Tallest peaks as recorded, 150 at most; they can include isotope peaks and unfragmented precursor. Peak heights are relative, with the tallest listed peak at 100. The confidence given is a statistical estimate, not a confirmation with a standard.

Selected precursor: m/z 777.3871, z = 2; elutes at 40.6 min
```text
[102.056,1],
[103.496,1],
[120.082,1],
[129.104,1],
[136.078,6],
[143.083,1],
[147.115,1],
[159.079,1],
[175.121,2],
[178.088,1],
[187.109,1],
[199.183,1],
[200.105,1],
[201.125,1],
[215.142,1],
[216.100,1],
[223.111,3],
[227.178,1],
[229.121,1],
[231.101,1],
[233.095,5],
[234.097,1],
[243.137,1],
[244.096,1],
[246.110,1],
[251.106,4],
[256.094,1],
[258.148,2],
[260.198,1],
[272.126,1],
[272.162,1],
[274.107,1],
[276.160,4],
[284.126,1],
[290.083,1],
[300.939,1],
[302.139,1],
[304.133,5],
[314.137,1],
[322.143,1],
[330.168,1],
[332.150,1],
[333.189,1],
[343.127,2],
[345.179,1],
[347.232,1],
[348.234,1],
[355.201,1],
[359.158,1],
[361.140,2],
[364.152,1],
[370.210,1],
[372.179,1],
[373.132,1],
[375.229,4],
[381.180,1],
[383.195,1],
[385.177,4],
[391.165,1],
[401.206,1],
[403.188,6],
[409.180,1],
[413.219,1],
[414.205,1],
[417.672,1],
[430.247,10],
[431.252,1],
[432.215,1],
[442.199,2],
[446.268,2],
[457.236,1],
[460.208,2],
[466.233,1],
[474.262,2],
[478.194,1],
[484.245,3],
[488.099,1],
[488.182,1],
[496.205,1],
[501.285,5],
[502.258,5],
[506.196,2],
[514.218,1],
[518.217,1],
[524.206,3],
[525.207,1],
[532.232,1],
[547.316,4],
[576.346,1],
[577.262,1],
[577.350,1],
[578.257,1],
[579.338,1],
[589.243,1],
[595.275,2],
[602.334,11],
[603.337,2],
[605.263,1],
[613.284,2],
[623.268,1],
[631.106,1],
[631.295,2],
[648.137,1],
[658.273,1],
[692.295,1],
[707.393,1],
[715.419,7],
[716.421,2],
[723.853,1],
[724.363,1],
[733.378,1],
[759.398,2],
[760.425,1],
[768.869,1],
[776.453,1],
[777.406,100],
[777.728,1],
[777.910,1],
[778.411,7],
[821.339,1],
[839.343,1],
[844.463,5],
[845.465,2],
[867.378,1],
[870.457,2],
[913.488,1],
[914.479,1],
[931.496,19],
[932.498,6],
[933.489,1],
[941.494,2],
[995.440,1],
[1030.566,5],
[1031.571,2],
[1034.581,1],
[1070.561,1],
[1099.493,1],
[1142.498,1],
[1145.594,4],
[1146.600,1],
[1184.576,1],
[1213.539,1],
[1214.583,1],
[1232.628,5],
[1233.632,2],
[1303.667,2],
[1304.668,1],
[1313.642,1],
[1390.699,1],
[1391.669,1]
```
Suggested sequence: YSASDVSEITAPSAR, probability 0.99
Calculated mass: 1552.7369 Da
Precursor mass error: +14.6 ppm
Bond coverage: 13 of 14
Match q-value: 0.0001
From protein: ATP-dependent RNA helicase DbpA (dbpA, A0AAW9K190)
Position in protein: 361-375
Organism: Carnobacterium maltaromaticum
Neutral mass: 1552.760 Da
Fragment assignments: 102.056 -> immonium E | 136.078 -> immonium Y | 159.079 -> int. SA | 175.121 -> y(1) | 187.109 -> int. VS | 215.142 -> int. IT | 223.111 -> a(2) | 233.095 -> b(2)-H2O | 234.097 -> b(2)-H2O+i | 246.110 -> int. SAS | 251.106 -> b(2) | 256.094 -> int. ASD-H2O | 274.107 -> int. ASD | 284.126 -> int. SDV-H2O | 302.139 -> int. SDV | 304.133 -> b(3)-H2O | 322.143 -> b(3) | 330.168 -> int. SEI | 333.189 -> y(3) | 361.140 -> int. SASD | 381.180 -> a(4) | 391.165 -> b(4)-H2O | 409.180 -> b(4) | 413.219 -> y(4)-NH3 | 430.247 -> y(4) | 431.252 -> y(4)+i | 501.285 -> y(5) | 506.196 -> b(5)-H2O | 524.206 -> b(5) | 525.207 -> b(5)+i | 602.334 -> y(6) | 603.337 -> y(6)+i | 605.263 -> b(6)-H2O | 692.295 -> b(7)-H2O | 715.419 -> y(7) | 716.421 -> y(7)+i | 768.869 -> precursor-NH3(2+) | 821.339 -> b(8)-H2O | 844.463 -> y(8) | 845.465 -> y(8)+i | 913.488 -> y(9)-H2O | 931.496 -> y(9) | 932.498 -> y(9)+i | 1030.566 -> y(10) | 1031.571 -> y(10)+i | 1145.594 -> y(11) | 1146.600 -> y(11)+i | 1232.628 -> y(12) | 1233.632 -> y(12)+i | 1303.667 -> y(13) | 1304.668 -> y(13)+i | 1390.699 -> y(14)
Probable co-eluting peptide: LEENEAYQYAAVR (2+), giving 243.137 -> b(2) | 372.179 -> b(3) | 707.393 -> y(6) | 870.457 -> y(7) | 941.494 -> y(8)

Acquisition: Sample conditions: material: bacterial cells; medium: meat simulation medium; time: exponential growth phase. Cleaved with trypsin. Measured on Q Exactive HF-X (HCD).